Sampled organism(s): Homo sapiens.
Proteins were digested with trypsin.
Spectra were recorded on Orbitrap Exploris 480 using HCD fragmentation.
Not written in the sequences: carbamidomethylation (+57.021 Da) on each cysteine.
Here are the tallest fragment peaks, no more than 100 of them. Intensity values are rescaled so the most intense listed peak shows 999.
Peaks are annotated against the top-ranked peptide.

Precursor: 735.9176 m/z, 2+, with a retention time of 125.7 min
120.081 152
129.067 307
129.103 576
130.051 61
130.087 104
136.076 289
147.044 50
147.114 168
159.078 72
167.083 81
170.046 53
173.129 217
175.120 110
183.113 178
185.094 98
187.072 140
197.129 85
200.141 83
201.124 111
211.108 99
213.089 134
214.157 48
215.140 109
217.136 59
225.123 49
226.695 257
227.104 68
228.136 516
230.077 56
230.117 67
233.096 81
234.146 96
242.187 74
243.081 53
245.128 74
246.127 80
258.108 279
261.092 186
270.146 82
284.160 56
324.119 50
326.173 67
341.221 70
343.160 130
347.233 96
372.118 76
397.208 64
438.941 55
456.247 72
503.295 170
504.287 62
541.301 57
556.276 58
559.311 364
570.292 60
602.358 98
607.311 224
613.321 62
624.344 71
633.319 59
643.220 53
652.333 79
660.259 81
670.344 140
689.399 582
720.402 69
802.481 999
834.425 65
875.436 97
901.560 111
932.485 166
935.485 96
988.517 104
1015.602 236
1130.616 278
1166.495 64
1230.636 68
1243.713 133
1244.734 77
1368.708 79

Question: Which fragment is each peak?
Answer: 175.120 [y1], 200.141 [a2], 211.108 [b2-NH3], 228.136 [b2], 341.221 [b3], 456.247 [b4], 503.295 [y5], 570.292 [b5], 602.358 [y6], 652.333 [b6-NH3], 689.399 [y7], 802.481 [y8], 901.560 [y9], 1015.602 [y10], 1130.616 [y11], 1243.713 [y12]

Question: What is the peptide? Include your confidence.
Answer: LNLDNVISVSIGAR
Confidence in the match: 99%

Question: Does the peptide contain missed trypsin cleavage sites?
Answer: Missed sites: 0.

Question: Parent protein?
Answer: Probable ATP-dependent RNA helicase DDX52 (DDX52, Q9Y2R4), residues 366 to 379.

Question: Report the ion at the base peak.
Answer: The peak at m/z 802.481 is the ion y8, which here means the last 8 residues (ISVSIGAR), charge 1+.